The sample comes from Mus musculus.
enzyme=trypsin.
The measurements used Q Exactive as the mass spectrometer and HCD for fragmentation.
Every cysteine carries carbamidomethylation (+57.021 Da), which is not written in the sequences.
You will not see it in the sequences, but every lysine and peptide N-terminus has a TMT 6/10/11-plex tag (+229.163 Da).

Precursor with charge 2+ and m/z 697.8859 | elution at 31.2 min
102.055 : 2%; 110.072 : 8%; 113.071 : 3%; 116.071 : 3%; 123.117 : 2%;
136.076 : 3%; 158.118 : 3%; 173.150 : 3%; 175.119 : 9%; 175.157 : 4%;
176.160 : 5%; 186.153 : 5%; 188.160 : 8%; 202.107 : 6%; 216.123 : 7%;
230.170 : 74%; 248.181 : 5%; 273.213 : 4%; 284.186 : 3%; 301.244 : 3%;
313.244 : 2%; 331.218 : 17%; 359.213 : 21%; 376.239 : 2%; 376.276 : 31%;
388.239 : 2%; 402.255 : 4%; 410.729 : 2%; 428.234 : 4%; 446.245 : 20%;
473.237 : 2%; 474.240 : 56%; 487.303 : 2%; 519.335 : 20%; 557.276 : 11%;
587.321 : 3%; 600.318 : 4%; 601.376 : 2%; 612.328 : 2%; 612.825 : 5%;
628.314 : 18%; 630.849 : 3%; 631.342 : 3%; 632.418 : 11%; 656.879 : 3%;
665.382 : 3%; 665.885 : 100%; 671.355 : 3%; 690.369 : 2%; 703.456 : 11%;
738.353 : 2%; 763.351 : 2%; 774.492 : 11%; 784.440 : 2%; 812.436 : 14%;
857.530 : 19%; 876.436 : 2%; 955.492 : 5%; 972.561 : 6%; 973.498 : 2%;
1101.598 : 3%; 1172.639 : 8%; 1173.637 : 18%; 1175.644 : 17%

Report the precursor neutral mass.
From (m/z − 1.00728) × 2 we get 1393.757 Da.

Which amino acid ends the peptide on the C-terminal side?
Residue: lysine (K).

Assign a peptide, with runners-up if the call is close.
- EDM[Oxidation]AALE[Methyl]K (90%)

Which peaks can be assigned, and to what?
imm E (102.055), whole tag (230.170), a1 (331.218), b1 (359.213), y1 (376.276), a2 (446.245), b2 (474.240), y2 (519.335), b3-CH4SO (557.276), b4-CH4SO (628.314), y3 (632.418), precursor-CH4SO^2+ (665.885), y4 (703.456), b5 (763.351), y5 (774.492), b6-CH4SO (812.436), y6-CH4SO (857.530), b6 (876.436), b7-CH4SO (955.492), y7-CH4SO (972.561)

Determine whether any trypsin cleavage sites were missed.
No missed cleavages.

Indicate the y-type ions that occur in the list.
y1, y2, y3, y4 and y5.

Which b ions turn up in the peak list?
b1, b2, b5 and b6.